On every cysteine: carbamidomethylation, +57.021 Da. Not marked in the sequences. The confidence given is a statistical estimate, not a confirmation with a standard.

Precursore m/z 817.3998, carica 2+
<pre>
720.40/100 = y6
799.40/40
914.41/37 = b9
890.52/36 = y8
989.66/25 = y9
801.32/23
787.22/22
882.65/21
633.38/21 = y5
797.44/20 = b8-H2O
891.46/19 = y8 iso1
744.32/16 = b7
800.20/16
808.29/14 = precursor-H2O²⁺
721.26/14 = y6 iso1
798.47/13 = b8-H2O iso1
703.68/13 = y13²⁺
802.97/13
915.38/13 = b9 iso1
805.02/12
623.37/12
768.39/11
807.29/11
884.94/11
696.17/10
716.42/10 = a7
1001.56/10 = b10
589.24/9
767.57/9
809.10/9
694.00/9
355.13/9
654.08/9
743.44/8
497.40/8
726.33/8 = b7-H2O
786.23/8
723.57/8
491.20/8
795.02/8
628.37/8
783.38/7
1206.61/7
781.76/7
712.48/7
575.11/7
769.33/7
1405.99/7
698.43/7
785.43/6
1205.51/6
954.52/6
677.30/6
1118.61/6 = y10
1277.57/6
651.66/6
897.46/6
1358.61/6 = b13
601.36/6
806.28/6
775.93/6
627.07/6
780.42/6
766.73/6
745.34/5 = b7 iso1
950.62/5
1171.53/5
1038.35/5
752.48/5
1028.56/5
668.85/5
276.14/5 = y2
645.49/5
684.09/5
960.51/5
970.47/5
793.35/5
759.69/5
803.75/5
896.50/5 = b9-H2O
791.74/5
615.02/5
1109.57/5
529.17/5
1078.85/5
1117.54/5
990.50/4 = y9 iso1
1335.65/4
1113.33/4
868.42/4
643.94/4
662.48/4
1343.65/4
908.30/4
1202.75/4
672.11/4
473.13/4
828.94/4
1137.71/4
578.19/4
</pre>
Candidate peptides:
* VEAESEVAVSEDITR | 99%
Modified residues: none
Precursor error: +0.5 ppm
Intensity explained: 40%
From protein: Glucosidase 2 subunit beta (KP509_24G026500, A0A8T2RTA0)
Protein positions: 234-248
Taxon: Ceratopteris richardii
Precursor neutral mass: 1632.785 Da
Residues whose order the peaks leave open: V1-E2, A3-S5, A8-V9, E11-I13, T14-R15

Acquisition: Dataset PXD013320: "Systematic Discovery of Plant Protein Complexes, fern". organism=Ceratopteris richardii. Sample conditions: run type: fraction series; material: frond extract; extract: native extract, size exclusion chromatography. The digesting enzyme was trypsin. The mass spectrometer was Orbitrap Fusion. MS2 resolution: low (0.5 m/z tolerance).